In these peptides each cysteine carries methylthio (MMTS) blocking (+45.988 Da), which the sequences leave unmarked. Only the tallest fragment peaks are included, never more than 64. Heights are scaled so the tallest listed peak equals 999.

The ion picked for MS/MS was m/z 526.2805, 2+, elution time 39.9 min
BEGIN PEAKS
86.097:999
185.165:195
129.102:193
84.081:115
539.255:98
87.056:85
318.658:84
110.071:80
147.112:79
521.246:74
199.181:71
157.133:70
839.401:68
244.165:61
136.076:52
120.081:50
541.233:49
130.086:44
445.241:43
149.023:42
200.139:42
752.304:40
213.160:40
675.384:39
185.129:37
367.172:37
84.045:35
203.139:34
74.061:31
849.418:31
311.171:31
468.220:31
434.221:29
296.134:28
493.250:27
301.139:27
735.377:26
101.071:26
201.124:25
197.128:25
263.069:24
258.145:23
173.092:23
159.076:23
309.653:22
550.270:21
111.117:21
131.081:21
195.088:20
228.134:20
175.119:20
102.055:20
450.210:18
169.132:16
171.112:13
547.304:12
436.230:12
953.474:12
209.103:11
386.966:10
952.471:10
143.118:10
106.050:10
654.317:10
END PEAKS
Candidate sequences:
1. SAHATAPVNIA, probability 99%
Modified residues: none
Monoisotopic mass: 1050.5458 Da
Backbone bonds with an ion: 8 of 10
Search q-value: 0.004
Source protein: Serine/arginine repetitive matrix protein 2 (SRRM2, Q9UQ35)
Location: 2343-2353
Organism: Homo sapiens
Observed mass: 1050.546 Da
Termini: one end was not made by the enzyme
Order not fixed by the main ion series: S1-A2, I10-A11
Peak labels:
74.061,T immonium
86.097,L/I immonium
87.056,N immonium
110.071,H immonium
131.081,a2
159.076,b2
169.132,internal PV-CO
173.092,internal AT
185.129,y2-H2O
197.128,internal PV
200.139,internal NI-CO
203.139,y2
209.103,internal AH
228.134,internal NI
296.134,b3
309.653,b7-H2O++
311.171,internal PVN
318.658,b7++
367.172,b4
450.210,b5-H2O
468.220,b5
521.246,b6-H2O
539.255,b6
735.377,b8
849.418,b9

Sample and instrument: The analysed material came from Homo sapiens. Protease used: trypsin. The instrument in this experiment was Q Exactive; ions were fragmented by HCD.